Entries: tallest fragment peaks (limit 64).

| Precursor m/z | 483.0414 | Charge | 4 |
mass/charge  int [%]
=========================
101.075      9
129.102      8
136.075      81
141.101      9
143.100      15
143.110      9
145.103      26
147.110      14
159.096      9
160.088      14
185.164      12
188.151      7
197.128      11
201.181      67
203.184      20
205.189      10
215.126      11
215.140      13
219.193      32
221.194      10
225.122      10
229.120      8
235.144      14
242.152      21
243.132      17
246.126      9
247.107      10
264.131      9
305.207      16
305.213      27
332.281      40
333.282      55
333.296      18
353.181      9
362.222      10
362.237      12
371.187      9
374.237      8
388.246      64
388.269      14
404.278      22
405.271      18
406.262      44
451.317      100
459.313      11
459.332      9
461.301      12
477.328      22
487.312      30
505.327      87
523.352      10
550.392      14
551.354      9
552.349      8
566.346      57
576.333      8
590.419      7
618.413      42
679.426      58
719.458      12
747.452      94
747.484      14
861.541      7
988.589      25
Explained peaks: immonium Y = 136.075, internal LE-CO = 215.140, internal LE-H2O = 225.122, internal LQ = 242.152, internal LE = 243.132, whole tag = 305.213, b1 = 406.262, y1 = 451.317, a2 = 477.328, b2-H2O = 487.312, b2 = 505.327, y2 = 566.346, a3 = 590.419, b3 = 618.413, y3 = 679.426, a4 = 719.458, b4 = 747.452, b6 = 988.589
Best match: (itraq8)-TVLELQYVLDK(itraq8)
Assignment confidence: almost certain
Error: -4.1 ppm; Bond coverage: 8 of 10; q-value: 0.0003; Protein's organism: Mus musculus; Neutral mass: 1928.136 Da

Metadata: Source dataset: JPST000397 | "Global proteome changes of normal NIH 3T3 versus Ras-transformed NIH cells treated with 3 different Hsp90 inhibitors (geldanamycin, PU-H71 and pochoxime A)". The sample under study is from Mus musculus. Sample conditions: material: cultured fibroblast cells; time: 24 h treatment; medium: DMEM with 10% fetal bovine serum; mixed in run: normal NIH-3T3 and Ras-transformed NIH-3T3 cells treated with vehicle (DMSO), geldanamycin, PU-H71 or pochoxime A. enzyme=trypsin. The data come from TripleTOF 5600.